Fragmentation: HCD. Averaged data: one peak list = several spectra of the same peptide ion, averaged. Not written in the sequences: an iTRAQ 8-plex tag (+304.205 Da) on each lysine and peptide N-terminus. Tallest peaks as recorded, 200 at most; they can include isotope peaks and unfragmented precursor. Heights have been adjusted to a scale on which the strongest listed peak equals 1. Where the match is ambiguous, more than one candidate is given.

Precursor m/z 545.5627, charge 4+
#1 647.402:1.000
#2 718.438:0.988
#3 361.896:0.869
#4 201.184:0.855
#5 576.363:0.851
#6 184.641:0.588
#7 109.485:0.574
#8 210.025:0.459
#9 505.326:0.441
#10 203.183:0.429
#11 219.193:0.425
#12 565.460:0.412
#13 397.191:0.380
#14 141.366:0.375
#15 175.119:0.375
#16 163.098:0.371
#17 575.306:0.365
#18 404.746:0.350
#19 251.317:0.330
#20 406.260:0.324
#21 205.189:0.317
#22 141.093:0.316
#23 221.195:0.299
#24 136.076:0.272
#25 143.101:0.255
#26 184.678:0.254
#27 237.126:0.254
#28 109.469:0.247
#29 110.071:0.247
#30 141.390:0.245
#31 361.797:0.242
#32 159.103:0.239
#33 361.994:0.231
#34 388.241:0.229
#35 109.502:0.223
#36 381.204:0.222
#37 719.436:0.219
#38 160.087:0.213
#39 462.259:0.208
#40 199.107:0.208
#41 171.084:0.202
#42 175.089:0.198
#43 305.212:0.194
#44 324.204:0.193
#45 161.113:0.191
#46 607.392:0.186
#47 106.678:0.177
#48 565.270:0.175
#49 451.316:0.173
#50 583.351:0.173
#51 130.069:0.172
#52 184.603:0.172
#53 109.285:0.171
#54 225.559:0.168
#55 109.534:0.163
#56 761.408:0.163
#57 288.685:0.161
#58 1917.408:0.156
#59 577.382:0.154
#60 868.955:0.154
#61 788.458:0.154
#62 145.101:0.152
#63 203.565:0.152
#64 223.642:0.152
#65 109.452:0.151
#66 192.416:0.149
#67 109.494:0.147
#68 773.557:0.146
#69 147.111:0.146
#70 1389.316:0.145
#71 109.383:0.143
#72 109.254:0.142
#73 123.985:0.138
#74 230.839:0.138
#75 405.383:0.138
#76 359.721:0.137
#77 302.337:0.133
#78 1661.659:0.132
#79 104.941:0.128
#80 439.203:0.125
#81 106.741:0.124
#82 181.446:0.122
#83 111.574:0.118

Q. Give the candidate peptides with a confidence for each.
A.
#1 TVAAAVAAAPEN(deam)SNKR, 90%
#2 TVAAAVAAAPENSN(deam)KR, 10%
The doubt is over which residue is modified.

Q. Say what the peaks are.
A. 175.119 (y1), 305.212 (cleaved tag), 404.746 (y4^2+), 406.260 (b1), 462.259 (y5^2+), 505.326 (b2), 575.306 (y7^2+), 576.363 (b3), 647.402 (b4), 718.438 (b5), 719.436 (b5 isotope)

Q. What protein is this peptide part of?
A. Pectinesterase/pectinesterase inhibitor 3 (PME3, O49006), residues 294 to 309.